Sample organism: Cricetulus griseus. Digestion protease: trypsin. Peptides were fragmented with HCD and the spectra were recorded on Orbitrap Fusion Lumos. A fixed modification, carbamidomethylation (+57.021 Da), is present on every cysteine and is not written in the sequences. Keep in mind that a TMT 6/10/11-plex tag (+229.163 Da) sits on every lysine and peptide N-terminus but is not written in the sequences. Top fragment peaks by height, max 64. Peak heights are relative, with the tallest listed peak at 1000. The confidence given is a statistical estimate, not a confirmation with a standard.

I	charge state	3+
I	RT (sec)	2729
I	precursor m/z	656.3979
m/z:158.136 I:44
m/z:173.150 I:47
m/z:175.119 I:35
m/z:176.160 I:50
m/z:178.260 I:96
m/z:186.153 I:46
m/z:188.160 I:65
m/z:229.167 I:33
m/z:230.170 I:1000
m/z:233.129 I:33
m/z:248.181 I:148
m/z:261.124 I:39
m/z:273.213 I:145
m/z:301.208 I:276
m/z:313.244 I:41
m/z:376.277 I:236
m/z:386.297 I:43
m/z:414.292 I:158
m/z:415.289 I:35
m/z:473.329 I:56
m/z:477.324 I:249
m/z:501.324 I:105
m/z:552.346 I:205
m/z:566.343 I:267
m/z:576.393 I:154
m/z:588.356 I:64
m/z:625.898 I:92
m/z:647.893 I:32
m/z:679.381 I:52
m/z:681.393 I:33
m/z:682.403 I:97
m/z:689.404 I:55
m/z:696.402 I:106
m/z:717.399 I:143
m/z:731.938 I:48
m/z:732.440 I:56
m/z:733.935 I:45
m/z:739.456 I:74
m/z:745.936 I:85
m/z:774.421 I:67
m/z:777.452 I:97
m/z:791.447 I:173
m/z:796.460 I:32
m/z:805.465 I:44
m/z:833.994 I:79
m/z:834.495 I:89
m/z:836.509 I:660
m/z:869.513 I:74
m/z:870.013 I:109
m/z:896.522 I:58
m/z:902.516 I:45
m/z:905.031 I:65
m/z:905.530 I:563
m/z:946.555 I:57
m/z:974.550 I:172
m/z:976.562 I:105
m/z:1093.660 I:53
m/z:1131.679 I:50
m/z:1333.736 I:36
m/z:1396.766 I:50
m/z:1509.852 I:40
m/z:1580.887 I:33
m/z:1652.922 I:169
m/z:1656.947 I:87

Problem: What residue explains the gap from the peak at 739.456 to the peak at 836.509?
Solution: Spacing 97.053 -> proline (P), residue mass 97.053.

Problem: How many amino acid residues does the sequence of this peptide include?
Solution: Peptide length = 12 residues.

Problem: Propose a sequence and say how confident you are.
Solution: ALSSEGKPYVTK (prob. 0.99)

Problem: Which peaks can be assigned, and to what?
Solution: y(1) = 376.28, y(2) = 477.32, y(3) = 576.39, y(4) = 739.46, y(5) = 836.51, y(7)++ = 625.90, y(9)++ = 733.94, y(10)++ = 777.45, y(11)++ = 833.99, b(1) = 301.21, b(2) = 414.29, b(3) = 501.32, b(4) = 588.36, b(5) = 717.40, b(6) = 774.42, b(7) = 1131.68, b(7)++ = 566.34, b(9)++ = 696.40, b(10)++ = 745.94, b(11)++ = 796.46, a(1) = 273.21, a(2) = 386.30, a(3) = 473.33, a(5) = 689.40, int PY-CO = 233.13, int PY = 261.12, int GK = 415.29, cleaved tag = 230.17, y(11)++ 13C = 834.50

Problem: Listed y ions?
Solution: y1, y2, y3, y4, y5, y7, y9, y10 and y11.

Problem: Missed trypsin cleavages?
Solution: It has none.